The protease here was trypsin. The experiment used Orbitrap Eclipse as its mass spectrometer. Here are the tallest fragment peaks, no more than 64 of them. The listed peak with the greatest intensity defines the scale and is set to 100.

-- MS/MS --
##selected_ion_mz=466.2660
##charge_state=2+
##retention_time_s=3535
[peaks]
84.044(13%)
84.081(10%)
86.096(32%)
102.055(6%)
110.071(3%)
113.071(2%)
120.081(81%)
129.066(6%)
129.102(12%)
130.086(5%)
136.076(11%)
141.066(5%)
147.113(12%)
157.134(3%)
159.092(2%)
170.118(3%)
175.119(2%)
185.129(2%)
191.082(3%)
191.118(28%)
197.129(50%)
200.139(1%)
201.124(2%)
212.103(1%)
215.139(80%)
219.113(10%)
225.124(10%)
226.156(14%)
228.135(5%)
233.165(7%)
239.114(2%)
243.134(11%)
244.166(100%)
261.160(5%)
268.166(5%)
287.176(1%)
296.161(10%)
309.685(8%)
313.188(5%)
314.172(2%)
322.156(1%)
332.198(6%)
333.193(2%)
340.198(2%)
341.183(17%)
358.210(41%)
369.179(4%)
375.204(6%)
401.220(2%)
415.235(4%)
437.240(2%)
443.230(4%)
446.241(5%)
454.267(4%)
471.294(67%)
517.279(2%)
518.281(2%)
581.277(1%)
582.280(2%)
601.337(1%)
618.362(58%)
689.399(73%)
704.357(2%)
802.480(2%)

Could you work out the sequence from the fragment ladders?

The neutral mass of the precursor (m/z 466.2660, 2+) is 930.517 Da.

From the C-terminus, the y series, with water plus one proton (19.018) as its origin:
y1 147.113: +128.095 = K
y2 244.166: +97.053 = P
y3 358.210: +114.044 = N
y4 471.294: +113.084 = L/I
y5 618.362: +147.068 = F
y6 689.399: +71.037 = A
y7 802.480: +113.081 = L/I
Gap between the last y ion and the whole peptide (MH+): 129.04 = E

b series, N-terminal residue first, counted from a proton (1.007):
b2 243.134: +242.127 = tentatively E + L/I, or K + N, order unknown
b3 314.172: +71.038 = A

Peptide matched to the spectrum: ELAFLNPK, computed mass 930.517 Da. Caveat: nothing in these steps tells L from I.

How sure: 99%
Fragment matches: immonium E-H2O = 84.04, immonium K-NH3 = 84.08, immonium L/I = 86.10, a1 = 102.06, immonium F = 120.08, y1-H2O = 129.10, y1-NH3 = 130.09, y1 = 147.11, internal LA-CO = 157.13, internal LA = 185.13, internal AF-CO = 191.12, internal LN-CO = 200.14, internal NP = 212.10, a2 = 215.14, internal AF = 219.11, b2-H2O = 225.12, y2-H2O = 226.16, internal LN = 228.14, internal FL-CO = 233.17, b2 = 243.13, y2 = 244.17, internal FL = 261.16, b3-H2O = 296.16, y5++ = 309.69, b3 = 314.17, internal LAF = 332.20, y3-H2O = 340.20, y3-NH3 = 341.18, y3 = 358.21, internal FLN = 375.20, b4-H2O = 443.23, internal AFLN = 446.24, y4-NH3 = 454.27, y4 = 471.29, y5-NH3 = 601.34, y5 = 618.36, y6 = 689.40, y7 = 802.48